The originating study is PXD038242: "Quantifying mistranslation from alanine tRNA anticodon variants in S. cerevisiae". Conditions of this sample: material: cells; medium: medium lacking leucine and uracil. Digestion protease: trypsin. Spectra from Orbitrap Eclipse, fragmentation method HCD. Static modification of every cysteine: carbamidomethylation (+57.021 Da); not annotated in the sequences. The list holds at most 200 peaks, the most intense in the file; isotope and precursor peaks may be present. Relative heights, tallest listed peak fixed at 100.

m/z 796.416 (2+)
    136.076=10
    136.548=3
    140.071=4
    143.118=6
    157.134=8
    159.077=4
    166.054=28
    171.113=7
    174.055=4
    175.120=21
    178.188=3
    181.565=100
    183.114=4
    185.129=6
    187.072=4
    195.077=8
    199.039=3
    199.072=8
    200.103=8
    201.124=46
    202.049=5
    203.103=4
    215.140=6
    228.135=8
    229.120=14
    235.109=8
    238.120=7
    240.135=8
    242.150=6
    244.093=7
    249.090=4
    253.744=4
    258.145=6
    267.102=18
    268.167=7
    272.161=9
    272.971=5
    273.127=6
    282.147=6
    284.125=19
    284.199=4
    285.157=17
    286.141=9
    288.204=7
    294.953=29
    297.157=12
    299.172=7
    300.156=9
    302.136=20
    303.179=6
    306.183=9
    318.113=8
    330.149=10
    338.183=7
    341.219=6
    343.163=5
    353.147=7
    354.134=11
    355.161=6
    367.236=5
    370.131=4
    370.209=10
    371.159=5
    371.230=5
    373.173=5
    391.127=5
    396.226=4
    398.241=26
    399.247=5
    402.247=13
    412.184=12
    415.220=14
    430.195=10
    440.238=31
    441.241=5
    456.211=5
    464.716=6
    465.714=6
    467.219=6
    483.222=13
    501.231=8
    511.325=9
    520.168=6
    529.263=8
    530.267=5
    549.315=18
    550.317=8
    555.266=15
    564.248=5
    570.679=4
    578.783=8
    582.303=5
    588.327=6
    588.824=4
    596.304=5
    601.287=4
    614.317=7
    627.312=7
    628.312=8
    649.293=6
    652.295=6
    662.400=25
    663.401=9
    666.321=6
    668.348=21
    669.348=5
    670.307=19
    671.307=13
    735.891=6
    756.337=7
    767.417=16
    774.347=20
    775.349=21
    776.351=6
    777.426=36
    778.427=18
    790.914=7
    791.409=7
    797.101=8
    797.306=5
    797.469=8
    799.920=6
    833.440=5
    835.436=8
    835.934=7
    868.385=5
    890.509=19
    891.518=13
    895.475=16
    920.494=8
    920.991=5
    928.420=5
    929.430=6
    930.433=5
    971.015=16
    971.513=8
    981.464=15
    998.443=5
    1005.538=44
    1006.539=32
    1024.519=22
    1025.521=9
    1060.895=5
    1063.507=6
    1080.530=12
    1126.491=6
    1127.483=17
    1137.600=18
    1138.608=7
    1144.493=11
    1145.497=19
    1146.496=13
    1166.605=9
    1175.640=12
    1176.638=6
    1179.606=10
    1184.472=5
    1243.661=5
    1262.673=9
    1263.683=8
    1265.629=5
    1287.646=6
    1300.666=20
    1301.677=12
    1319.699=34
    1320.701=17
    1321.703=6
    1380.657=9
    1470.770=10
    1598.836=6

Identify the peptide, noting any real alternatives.
1. (ac)-MVGSK(ac)DIDLFNLR - 99%

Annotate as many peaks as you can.
imm. K(ac) (143.12), y_1 (175.12), b_2 (273.13), y_2 (288.20), b_3 (330.15), y_3 (402.25), y_4 (549.32), y_4 M+1 (550.32), y_9²⁺ (588.33), y_9²⁺ M+1 (588.82), y_5 (662.40), y_5 M+1 (663.40), y_6 (777.43), y_6 M+1 (778.43), y_7 (890.51), y_7 M+1 (891.52), y_8 (1005.54), y_8 M+1 (1006.54), y_9 (1175.64), y_9 M+1 (1176.64), y_10 (1262.67), y_10 M+1 (1263.68), y_11 (1319.70), y_11 M+1 (1320.70), y_11 M+2 (1321.70)

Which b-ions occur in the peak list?
b2 and b3.

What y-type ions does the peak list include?
y1, y2, y3, y4, y5, y6, y7, y8, y9, y10 and y11.